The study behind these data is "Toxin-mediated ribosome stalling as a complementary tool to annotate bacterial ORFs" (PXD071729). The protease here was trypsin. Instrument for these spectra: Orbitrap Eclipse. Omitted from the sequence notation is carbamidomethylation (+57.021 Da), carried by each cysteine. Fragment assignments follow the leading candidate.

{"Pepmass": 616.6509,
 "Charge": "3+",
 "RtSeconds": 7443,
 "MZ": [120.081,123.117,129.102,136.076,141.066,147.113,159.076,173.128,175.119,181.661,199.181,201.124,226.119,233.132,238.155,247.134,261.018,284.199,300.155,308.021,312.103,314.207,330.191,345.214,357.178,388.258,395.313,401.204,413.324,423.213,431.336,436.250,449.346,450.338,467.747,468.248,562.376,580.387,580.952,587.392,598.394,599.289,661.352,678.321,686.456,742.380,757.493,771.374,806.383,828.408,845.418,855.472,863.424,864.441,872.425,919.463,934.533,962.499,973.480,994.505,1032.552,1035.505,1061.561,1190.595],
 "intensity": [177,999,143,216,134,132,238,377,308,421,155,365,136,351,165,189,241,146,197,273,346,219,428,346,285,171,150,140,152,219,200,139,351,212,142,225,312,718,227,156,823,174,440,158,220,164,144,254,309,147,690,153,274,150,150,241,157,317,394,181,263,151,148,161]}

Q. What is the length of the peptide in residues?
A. 17 amino acid residues.

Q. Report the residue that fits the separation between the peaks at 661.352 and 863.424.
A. That is a gap of 202.072, so it matches tryptophan (W) with oxidation (residue mass 202.074).

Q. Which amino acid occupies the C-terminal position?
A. Lysine (K).

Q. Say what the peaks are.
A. 147.113 is y1 +K | 345.214 is y3 +PT | 661.352 is y6 +TNT | 863.424 is y7 +W[Oxidation] | 962.499 is y8 +V | 1061.561 is y9 +V | 1190.595 is y10 +E | 300.155 is b3 +DAI | 401.204 is b4 +T | 129.102 is y1-H2O | 845.418 is y7-H2O | 423.213 is y7-H2O 2+ | 159.076 is a2

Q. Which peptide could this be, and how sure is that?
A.
1. DAITSGIEVVW[Oxidation]TNTPTK | fairly high, 90%

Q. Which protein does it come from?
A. Catalase-peroxidase (katG, P9WIE5), residues 311 to 327.

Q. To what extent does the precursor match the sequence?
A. Error -0.2 ppm vs. calculated m/z 616.6510.